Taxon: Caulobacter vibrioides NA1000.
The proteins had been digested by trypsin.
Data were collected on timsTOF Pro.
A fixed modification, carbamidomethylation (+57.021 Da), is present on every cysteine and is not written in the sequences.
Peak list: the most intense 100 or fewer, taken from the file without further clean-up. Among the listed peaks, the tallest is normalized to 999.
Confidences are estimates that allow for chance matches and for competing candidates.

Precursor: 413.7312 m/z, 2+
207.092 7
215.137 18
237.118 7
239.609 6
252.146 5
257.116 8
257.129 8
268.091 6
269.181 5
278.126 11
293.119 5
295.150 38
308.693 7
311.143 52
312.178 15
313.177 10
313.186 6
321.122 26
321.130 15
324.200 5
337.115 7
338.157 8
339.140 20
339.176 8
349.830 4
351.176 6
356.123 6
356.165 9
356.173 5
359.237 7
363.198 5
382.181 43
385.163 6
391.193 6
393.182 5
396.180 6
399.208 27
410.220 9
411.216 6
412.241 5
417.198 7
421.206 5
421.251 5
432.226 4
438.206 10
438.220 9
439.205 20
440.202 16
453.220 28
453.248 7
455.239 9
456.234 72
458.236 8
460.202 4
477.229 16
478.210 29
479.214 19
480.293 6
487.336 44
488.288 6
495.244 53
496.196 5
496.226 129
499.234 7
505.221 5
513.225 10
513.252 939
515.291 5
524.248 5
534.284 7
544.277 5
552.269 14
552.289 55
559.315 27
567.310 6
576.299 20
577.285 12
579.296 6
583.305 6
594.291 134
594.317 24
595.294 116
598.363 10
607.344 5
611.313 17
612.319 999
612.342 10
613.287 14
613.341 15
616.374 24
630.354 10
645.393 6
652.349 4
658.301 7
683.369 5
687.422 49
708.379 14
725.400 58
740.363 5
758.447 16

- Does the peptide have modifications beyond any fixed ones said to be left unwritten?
  Modifications to report: none.

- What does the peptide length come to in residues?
  It contains 8 residues.

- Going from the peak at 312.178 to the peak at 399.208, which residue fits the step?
  With a residue mass of 87.032, serine (S) matches the gap of 87.030.

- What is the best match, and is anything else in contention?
  TLVGGSHR (0.99)

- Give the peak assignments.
  612.319 y6, 513.252 y5, 496.226 y5-NH3, 456.234 y4, 725.400 y7, 495.244 y5-H2O, 382.181 y3-NH3, 295.150 y2-NH3, 399.208 y3, 594.317 y6-H2O, 439.205 y4-NH3, 339.140 int(GGSH), 215.137 b2, 312.178 y2, 708.379 y7-NH3, 438.220 y4-H2O, 257.129 y5 2+, 652.349 b7

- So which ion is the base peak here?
  The peak at m/z 612.319 is the ion y6, which here means the last 6 residues (VGGSHR), charge 1+.

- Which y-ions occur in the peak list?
  y2, y3, y4, y5, y6 and y7.